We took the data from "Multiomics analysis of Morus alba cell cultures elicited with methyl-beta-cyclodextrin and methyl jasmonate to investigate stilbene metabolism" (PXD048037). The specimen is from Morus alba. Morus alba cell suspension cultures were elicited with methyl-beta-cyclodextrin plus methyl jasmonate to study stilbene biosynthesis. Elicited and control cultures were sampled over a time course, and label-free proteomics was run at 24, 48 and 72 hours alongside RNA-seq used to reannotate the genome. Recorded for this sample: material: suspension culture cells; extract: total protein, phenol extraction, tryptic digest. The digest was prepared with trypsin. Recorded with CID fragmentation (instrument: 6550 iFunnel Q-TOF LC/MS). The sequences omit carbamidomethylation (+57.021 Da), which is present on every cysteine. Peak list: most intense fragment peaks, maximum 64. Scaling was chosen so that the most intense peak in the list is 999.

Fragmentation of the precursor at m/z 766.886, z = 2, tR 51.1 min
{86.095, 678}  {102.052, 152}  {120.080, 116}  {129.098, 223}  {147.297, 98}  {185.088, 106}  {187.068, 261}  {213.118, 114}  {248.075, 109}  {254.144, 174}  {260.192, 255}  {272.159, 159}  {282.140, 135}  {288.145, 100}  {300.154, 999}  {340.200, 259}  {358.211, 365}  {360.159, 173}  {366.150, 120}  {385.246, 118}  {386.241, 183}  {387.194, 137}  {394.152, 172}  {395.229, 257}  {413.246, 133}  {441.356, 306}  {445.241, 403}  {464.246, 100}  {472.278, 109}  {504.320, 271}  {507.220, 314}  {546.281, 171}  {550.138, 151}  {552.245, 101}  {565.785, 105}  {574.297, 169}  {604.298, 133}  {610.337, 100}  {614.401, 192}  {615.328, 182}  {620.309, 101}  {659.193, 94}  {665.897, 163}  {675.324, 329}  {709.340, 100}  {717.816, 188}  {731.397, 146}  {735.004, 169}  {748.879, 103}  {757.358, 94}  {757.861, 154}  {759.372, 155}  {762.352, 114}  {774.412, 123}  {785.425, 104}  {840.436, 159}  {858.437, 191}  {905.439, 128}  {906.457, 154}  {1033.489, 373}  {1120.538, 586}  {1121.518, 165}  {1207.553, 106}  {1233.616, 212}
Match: EGIISQMVETSPNK
Confidence in the match: confident, 99%
Formula: C64H109N17O24S | Backbone bonds with an ion: 10 of 13 | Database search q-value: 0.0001 | From protein: DUF642 domain-containing protein (L484_021680, W9S6P4) | Protein positions: 249-262 | Neutral mass: 1531.757 Da
Ion assignments:
mz,ion
86.095,immonium L/I
187.068,b2
272.159,a3
282.140,b3-H2O
300.154,b3
340.200,y3-H2O
358.211,y3
360.159,int(MVE)
385.246,a4
395.229,b4-H2O
413.246,b4
445.241,y4
546.281,y5
552.245,y10-NH3 2+
675.324,y6
757.358,y7-NH3
759.372,b7
774.412,y7
840.436,b8-H2O
858.437,b8
905.439,y8
1033.489,y9
1120.538,y10
1233.616,y11